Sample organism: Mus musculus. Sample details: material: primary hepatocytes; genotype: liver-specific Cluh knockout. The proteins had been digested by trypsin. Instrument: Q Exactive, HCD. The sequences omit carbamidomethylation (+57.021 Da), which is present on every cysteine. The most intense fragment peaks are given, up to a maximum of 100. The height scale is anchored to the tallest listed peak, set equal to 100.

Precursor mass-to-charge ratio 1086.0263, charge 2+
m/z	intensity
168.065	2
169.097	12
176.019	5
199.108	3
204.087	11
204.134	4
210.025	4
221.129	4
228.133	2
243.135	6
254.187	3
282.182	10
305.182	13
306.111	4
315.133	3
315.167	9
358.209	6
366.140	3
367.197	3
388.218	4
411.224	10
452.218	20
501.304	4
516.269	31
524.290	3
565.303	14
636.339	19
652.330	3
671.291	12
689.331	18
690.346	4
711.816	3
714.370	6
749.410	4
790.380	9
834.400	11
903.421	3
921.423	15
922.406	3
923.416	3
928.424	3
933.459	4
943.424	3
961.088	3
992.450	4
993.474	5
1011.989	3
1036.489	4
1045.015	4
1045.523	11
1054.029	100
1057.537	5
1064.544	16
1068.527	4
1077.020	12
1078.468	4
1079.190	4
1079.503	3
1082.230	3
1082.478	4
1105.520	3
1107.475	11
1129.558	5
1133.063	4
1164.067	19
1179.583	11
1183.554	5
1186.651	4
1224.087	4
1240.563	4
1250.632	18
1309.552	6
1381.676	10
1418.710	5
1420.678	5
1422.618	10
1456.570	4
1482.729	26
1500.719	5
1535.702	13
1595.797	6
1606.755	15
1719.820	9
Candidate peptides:
1. KADCTITMADSDLLALM[+15.9949]TGK (confidence 0.99)
Modified residues: oxidation on M17
Monoisotopic mass: 2170.0320 Da
Error: +2.8 ppm
Intensity explained: 56%
Cleavages seen: 14 of 19
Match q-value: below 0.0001
Protein: Sterol carrier protein 2 (Scp2, P32020)
Protein's organism: Mus musculus
Annotation:
204.134 y2
305.182 y3
452.218 y4
565.303 y5
636.339 y6
749.410 y7
1179.583 y11
1250.632 y12
1381.676 y13
1482.729 y14
1595.797 y15
315.167 b3
689.331 b6
790.380 b7
921.423 b8
992.450 b9
1107.475 b10
1309.552 b12
1422.618 b13
711.816 b13^2
1535.702 b14
1606.755 b15
1719.820 b16
388.218 y4-CH4SO
501.304 y5-CH4SO
903.421 b8-H2O
1054.029 p-CH4SO^2
1077.020 p-H2O^2
306.111 internal M[+15.9949]TG